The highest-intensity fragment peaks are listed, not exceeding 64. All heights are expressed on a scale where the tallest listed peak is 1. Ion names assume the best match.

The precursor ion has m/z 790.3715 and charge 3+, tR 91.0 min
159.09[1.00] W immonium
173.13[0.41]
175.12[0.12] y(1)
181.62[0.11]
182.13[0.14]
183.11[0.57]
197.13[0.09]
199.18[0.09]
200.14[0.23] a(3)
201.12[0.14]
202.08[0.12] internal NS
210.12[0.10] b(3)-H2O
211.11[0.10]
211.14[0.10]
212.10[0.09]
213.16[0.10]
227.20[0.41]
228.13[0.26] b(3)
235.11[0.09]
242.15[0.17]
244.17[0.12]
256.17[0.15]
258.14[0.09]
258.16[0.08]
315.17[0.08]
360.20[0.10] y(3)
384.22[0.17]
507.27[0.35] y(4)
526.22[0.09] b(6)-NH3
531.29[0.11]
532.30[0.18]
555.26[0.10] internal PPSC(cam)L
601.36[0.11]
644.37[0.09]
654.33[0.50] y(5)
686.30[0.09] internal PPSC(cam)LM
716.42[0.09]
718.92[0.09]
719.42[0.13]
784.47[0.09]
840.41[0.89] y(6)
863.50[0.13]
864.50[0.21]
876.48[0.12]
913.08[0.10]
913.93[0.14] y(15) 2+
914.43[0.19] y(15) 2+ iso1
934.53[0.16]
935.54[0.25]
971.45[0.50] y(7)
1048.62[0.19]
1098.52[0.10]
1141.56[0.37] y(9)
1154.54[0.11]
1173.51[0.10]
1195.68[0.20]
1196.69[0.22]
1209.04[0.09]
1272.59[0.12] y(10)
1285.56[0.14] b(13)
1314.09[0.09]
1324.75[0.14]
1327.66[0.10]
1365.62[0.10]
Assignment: GAVNNSPPSC(cam)LMGLMWFFANR, very high
Modifications: carbamidomethylation on C10
Mass error: +0.5 ppm
Matched intensity: 45%
Bond coverage: 11 of 20
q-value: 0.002
Neutral mass: 2368.093 Da
Cleavage: one end was not made by the enzyme
Residues the ladder does not order: G1-V3, N4-S6, P7-L11, A19-N20

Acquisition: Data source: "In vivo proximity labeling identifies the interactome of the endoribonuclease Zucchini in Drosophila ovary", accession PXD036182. Taxon: Drosophila melanogaster. The sample: material: ovary; genotype: transgenic Zucchini-TurboID; treatment: bait: Zucchini-TurboID; extract: streptavidin-enriched biotinylated peptides. Proteins were cut into peptides with trypsin. Run on Orbitrap Eclipse, fragmented with HCD.